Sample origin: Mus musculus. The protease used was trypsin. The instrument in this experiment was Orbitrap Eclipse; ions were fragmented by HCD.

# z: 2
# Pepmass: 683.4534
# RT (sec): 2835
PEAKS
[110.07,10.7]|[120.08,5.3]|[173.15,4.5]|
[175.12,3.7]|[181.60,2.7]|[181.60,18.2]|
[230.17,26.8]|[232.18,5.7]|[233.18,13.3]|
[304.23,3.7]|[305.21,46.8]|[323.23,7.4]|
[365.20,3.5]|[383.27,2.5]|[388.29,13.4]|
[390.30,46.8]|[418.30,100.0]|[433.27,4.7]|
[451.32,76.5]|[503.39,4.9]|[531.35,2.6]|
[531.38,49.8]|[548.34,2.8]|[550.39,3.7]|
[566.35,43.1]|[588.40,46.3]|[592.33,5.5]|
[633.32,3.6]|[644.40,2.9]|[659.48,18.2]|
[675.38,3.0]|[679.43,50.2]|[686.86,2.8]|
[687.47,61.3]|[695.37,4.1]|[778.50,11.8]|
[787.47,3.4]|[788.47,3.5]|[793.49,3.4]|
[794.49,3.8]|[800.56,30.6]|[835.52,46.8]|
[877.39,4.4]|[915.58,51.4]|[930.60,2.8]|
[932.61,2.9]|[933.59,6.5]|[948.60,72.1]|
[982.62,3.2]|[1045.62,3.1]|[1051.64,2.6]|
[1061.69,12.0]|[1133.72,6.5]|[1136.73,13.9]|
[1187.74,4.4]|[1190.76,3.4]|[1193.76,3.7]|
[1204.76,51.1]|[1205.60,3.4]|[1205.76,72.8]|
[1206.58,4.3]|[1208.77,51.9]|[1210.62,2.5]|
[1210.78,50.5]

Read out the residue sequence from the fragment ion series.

The 2+ precursor ion, m/z 683.4534, has neutral mass 1364.892 Da.

y series, read from the C-terminus, beginning at water plus a proton (19.018):
y1 451.32: +432.30 = K(+304.21)
y2 566.35: +115.03 = D
y3 679.43: +113.08 = L/I
y4 778.50: +99.07 = V
y5 835.52: +57.02 = G
y6 948.60: +113.08 = L/I
Gap from the last y ion to MH+: 417.30 = L/I with the terminal +304.21

b series, N-terminal end first, starting from the mass of a proton (1.007):
b1 418.30: +417.29 = L/I with the terminal +304.21
b2 531.38: +113.08 = L/I
b3 588.40: +57.02 = G
b4 687.47: +99.07 = V
b5 800.56: +113.09 = L/I
b6 915.58: +115.02 = D
What remains between the final b ion and the whole peptide (MH+, less water)? 432.31 = K(+304.21)

(+304.21)-ILGVIDK(+304.21) matches; calculated mass 1364.889 Da. The ladders do not distinguish L from I.

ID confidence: high, 99%
Fragment ions: 451.32 y1; 566.35 y2; 679.43 y3; 778.50 y4; 835.52 y5; 948.60 y6; 418.30 b1; 531.38 b2; 588.40 b3; 687.47 b4; 800.56 b5; 915.58 b6; 548.34 y2-H2O; 930.60 y6-H2O; 390.30 a1; 503.39 a2; 659.48 a4; 383.27 int(LGVI); 305.21 tag ion